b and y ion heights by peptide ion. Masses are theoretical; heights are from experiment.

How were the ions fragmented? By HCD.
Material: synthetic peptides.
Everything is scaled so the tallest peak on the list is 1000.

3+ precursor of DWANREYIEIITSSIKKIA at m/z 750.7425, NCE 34
[
203.139  200 = y2+
302.114  260 = b2+
330.226  40 = y6++
331.234  250 = y3+
373.151  30 = b3+
373.742  140 = y7++
386.672  60 = b6++
424.266  290 = y8++
459.329  290 = y4+
468.204  200 = b7++
480.808  250 = y9++
524.746  230 = b8++
537.350  70 = y10++
572.413  80 = y5+
589.267  690 = b9++
601.871  40 = y11++
643.295  50 = b5+
645.809  170 = b10++
659.445  180 = y6+
702.351  40 = b11++
746.477  310 = y7+
752.875  90 = b12++
772.337  230 = b6+
847.525  650 = y8+
935.401  500 = b7+
939.538  30 = y16++
960.609  280 = y9+
975.057  70 = y17++
1024.544  230 = b17++
1048.485  340 = b8+
1073.693  60 = y10+
1177.527  1000 = b9+
1202.735  50 = y11+
1290.611  410 = b10+
1403.695  80 = b11+
]

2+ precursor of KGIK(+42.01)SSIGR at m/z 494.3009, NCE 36
[
175.119  150 = y1+
186.124  50 = b2+
232.140  50 = y2+
299.208  70 = b3+
345.224  10 = y3+
401.743  20 = y7++
432.257  100 = y4+
469.313  40 = b4+
519.289  430 = y5+
643.377  20 = b6+
689.394  460 = y6+
756.461  20 = b7+
802.478  190 = y7+
859.500  1000 = y8+
]

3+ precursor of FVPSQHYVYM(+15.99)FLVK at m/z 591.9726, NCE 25
[
147.113  20 = y1+
247.144  110 = b2+
715.860  40 = y11++
764.387  1000 = y12++
816.432  30 = y6+
915.501  20 = y7+
1078.564  20 = y8+
]

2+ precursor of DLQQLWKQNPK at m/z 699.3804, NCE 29
[
147.113  1000 = y1+
229.118  714 = b2+
244.166  934 = y2+
357.177  417 = b3+
358.208  165 = y3+
485.235  396 = b4+
486.267  330 = y4+
521.296  231 = y8++
585.325  472 = y9++
598.320  374 = b5+
614.362  472 = y5+
641.867  352 = y10++
784.399  165 = b6+
800.441  890 = y6+
913.525  604 = y7+
1041.584  374 = y8+
1154.595  319 = b9+
]

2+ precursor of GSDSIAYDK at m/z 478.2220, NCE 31
[
145.061  270 = b2+
147.113  200 = y1+
260.088  60 = b3+
262.140  440 = y2+
305.166  10 = y5++
347.120  100 = b4+
425.203  370 = y3+
460.204  30 = b5+
496.240  1000 = y4+
609.324  260 = y5+
696.356  400 = y6+
811.383  330 = y7+
]

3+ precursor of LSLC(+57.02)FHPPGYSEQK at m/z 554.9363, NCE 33
[
147.113  100 = y1+
201.123  240 = b2+
275.171  100 = y2+
404.214  10 = y3+
404.695  30 = y7++
453.222  180 = y8++
491.246  40 = y4+
521.751  90 = y9++
595.285  50 = y10++
654.309  10 = y5+
675.301  350 = y11++
711.331  50 = y6+
731.843  330 = y12++
758.365  20 = b6+
775.359  560 = y13++
808.384  180 = y7+
905.436  1000 = y8+
1042.495  80 = y9+
1189.564  50 = y10+
1349.594  10 = y11+
]

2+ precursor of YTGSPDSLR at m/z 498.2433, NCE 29
[
175.119  10 = y1+
265.118  220 = b2+
288.203  10 = y2+
294.161  90 = y5++
337.677  20 = y6++
375.235  350 = y3+
409.172  30 = b4+
490.262  30 = y4+
587.315  370 = y5+
674.347  100 = y6+
731.368  1000 = y7+
832.416  340 = y8+
]

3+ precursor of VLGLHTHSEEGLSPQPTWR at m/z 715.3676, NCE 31
[
175.119  70 = y1+
213.160  120 = b2+
270.181  110 = b3+
280.153  40 = y4++
361.198  30 = y2+
379.719  10 = b7++
383.265  10 = b4+
392.709  240 = y6++
423.235  20 = b8++
436.225  60 = y7++
462.246  20 = y3+
487.756  80 = b9++
520.324  40 = b5+
552.278  120 = b10++
559.299  760 = y4+
580.788  510 = b11++
621.372  30 = b6+
637.330  50 = b12++
680.846  70 = b13++
687.357  120 = y5+
729.373  10 = b14++
758.431  60 = b7+
762.365  50 = y13++
784.410  1000 = y6+
812.889  20 = y14++
845.463  40 = b8+
871.442  450 = y7+
881.419  50 = y15++
966.472  160 = y17++
974.505  50 = b9+
984.526  50 = y8+
1023.014  30 = y18++
1041.548  140 = y9+
1103.548  50 = b10+
1160.569  150 = b11+
1170.590  60 = y10+
1273.654  70 = b12+
1299.633  30 = y11+
1360.686  40 = b13+
1386.665  60 = y12+
1523.724  40 = y13+
1624.771  20 = y14+
]

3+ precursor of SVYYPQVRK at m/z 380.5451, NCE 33
[
147.113  100 = y1+
187.108  80 = b2+
303.214  20 = y2+
314.200  470 = y5++
350.171  10 = b3+
395.732  40 = y6++
402.282  90 = y3+
530.341  220 = y4+
627.394  1000 = y5+
790.457  60 = y6+
]

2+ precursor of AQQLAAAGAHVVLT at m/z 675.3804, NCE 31
[
200.103  1000 = b2+
328.162  990 = b3+
384.224  40 = y8++
441.246  260 = b4+
512.283  130 = b5+
583.320  70 = b6+
639.382  70 = y6+
711.378  50 = b8+
767.441  140 = y8+
838.478  210 = y9+
909.515  360 = y10+
1018.543  70 = b11+
1022.599  260 = y11+
1150.658  170 = y12+
]

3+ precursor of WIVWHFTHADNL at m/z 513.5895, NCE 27
[
132.102  1000 = y1+
246.145  186 = y2+
300.171  474 = b2+
361.172  21 = y3+
361.692  62 = b5++
399.239  113 = b3+
432.209  41 = y4+
477.725  268 = y8++
554.280  186 = b8++
569.268  62 = y5+
570.765  320 = y9++
589.798  72 = b9++
620.299  804 = y10++
647.312  247 = b10++
670.315  62 = y6+
676.841  732 = y11++
704.333  639 = b11++
722.377  670 = b5+
817.384  217 = y7+
954.443  227 = y8+
1107.552  31 = b8+
1140.522  41 = y9+
]

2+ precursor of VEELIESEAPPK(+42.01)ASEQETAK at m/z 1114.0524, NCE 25
[
229.118  20 = b2+
319.198  10 = y3+
358.161  40 = b3+
448.240  10 = y4+
471.245  80 = b4+
576.299  20 = y5+
584.329  70 = b5+
614.314  50 = y11++
705.341  10 = y6+
713.372  60 = b6+
792.373  60 = y7+
800.404  30 = b7+
863.411  50 = y8+
929.446  60 = b8+
999.997  10 = y18++
1000.483  210 = b9+
1130.569  50 = y10+
1227.622  1000 = y11+
1298.659  180 = y12+
1427.701  40 = y13+
1435.731  20 = b13+
1514.733  90 = y14+
1643.776  70 = y15+
1756.860  10 = y16+
]